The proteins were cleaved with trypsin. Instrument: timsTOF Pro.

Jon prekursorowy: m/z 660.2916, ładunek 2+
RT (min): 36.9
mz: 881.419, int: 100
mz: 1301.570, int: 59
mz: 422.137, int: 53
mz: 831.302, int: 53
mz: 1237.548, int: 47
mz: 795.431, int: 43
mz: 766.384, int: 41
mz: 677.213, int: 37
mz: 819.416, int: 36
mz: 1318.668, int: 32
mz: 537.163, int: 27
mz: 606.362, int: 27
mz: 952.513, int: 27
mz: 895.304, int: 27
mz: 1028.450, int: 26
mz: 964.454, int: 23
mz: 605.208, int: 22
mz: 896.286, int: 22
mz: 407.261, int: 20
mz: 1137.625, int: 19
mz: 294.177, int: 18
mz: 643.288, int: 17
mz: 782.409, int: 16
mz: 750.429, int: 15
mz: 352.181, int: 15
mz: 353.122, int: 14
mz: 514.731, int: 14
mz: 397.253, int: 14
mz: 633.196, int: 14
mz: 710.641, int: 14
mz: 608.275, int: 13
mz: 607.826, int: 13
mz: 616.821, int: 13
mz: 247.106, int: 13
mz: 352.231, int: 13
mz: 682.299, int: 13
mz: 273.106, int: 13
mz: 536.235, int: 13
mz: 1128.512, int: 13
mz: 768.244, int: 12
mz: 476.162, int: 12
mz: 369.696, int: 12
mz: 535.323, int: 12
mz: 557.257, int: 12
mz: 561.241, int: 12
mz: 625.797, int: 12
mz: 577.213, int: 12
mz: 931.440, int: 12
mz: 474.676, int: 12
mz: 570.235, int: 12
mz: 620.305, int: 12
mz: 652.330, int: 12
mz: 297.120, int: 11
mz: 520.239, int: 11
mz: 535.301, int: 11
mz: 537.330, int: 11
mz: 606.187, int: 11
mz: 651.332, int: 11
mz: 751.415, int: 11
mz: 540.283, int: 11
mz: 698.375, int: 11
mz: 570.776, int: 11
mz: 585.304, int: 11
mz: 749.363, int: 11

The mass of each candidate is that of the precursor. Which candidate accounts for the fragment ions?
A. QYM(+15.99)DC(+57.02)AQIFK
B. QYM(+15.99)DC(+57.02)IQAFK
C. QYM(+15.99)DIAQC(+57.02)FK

QYM(+15.99)DC(+57.02)AQIFK, labeled A. b and y ions matched to peaks: 8 for A, 6 for B and 5 for C.

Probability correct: 99%
Fragment ions: 294.177 is y2, 407.261 is y3, 422.137 is b3-NH3, 514.731 is y8^2+, 535.323 is y4, 537.163 is b4-NH3, 606.362 is y5, 749.363 is y6-NH3, 766.384 is y6, 768.244 is b6-NH3, 881.419 is y7, 895.304 is b7-H2O, 896.286 is b7-NH3, 964.454 is y8-CH4SO, 1028.450 is y8